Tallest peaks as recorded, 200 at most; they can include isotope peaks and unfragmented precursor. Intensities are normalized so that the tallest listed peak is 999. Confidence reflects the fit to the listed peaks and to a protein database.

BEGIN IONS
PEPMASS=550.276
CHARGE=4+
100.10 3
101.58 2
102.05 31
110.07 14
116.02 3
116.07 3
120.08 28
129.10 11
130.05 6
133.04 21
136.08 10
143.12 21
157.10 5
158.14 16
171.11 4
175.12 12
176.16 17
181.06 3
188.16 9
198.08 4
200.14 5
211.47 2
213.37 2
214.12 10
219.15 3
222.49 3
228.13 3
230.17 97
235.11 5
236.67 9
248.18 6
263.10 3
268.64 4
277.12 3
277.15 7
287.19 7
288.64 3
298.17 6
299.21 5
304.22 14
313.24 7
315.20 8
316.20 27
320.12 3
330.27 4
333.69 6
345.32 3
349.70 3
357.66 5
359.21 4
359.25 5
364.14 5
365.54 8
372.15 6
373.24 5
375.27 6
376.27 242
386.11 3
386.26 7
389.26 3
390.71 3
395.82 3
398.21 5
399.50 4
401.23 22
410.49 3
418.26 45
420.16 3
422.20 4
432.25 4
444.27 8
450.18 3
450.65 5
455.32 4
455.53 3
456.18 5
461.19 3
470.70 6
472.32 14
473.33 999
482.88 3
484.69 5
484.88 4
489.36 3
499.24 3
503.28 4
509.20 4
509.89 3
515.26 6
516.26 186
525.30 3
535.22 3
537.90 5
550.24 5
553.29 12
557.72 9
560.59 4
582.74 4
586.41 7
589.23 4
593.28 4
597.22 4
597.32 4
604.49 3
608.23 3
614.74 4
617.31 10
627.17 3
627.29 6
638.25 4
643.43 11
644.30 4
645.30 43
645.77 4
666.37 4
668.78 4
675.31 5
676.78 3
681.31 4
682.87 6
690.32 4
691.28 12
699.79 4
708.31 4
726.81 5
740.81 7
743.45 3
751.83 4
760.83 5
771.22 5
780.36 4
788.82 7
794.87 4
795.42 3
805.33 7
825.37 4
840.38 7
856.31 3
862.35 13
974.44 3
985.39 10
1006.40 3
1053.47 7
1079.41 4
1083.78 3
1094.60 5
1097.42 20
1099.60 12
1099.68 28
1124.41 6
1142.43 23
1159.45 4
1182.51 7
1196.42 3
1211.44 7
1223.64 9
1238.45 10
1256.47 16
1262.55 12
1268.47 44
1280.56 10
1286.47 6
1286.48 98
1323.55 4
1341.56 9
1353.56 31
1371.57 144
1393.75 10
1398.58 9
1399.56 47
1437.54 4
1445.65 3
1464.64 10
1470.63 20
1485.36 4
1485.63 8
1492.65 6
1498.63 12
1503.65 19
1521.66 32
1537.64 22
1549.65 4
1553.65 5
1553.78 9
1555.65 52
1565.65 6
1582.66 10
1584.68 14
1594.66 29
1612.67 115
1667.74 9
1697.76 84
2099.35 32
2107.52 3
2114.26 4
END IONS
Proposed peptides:
- [TMT6plex]-GNDEC[Carbamidomethyl]GIESGIVGGLPK[TMT6plex] + a calcium ion in place of two protons (+37.947 Da) (site open) (0.90)
Protein match: Peptidase C1A papain C-terminal domain-containing protein (NEMVEDRAFT_v1g191860, A7SNX0)
Residues: 238-254
Organism: Nematostella vectensis
Annotation:
102.05  imm E
129.10  int VG-CO
133.04  imm C(cam)
143.12  int GI-CO
157.10  int VG
171.11  int GI
214.12  int VGG
228.13  int GGL
230.17  intact tag
287.19  b1
359.25  y1-NH3
373.24  a2
376.27  y1
401.23  b2
455.32  y2-H2O
473.33  y2
499.24  b3-NH3
516.26  b3
586.41  y3
617.31  a4
627.29  b4-H2O
643.43  y4
645.30  b4
805.33  b5
862.35  b6
1124.41  b8-H2O
1142.43  b8
1211.44  b9-H2O
1223.64  y10
1268.47  b10-H2O
1286.48  b10
1371.57  a11
1393.75  y12
1399.56  b11
1470.63  a12
1498.63  b12
1537.64  b13-H2O
1553.78  y13
1555.65  b13
1584.68  a14
1594.66  b14-H2O
1612.67  b14

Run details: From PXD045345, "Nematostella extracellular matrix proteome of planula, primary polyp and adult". Source organism: Nematostella vectensis. Recorded for this sample: material: decellularized mesoglea (extracellular matrix). Cleavage enzyme: trypsin. Instrument for these spectra: Q Exactive.